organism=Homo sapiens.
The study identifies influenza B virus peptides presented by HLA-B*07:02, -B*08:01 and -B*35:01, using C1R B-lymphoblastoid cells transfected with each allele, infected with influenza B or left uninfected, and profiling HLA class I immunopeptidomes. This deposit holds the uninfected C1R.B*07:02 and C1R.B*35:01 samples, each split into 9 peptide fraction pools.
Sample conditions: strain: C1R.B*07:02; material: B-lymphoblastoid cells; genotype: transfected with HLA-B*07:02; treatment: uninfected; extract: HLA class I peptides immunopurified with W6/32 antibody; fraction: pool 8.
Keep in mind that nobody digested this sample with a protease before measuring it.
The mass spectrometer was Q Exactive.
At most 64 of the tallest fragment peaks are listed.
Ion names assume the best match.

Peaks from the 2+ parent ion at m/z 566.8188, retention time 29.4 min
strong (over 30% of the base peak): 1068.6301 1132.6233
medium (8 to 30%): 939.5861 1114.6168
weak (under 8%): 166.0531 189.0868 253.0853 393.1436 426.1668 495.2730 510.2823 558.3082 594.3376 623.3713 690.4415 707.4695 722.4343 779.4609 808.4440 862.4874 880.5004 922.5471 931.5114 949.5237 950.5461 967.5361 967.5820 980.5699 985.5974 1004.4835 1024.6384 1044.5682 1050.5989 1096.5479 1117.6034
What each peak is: 166.0531 is y1 +M(+15.99); 426.1668 is y3 +PY; 808.4440 is y6 +LIR; 707.4695 is b6; 967.5820 is b8 +PY; 1044.5682 is y8-NH3; 690.4415 is b6-NH3; 950.5461 is b8-NH3; 939.5861 is a8; 558.3082 is precursor-NH3²⁺; 1132.6233 is precursor
Likeliest peptide: APRLIRPYM(+15.99)
How sure: probable
Modified residues: oxidation on M9
Matched intensity: 47%
Organism: Homo sapiens
Neutral mass: 1131.623 Da
Looks chimeric with: KPFHLVGTSM(+15.99), 2+, precursor 566.79. Ions: 253.0853 is y2; 510.2823 is b4; 722.4343 is b6; 779.4609 is b7; 880.5004 is b8; 967.5361 is b9; 1004.4835 is y9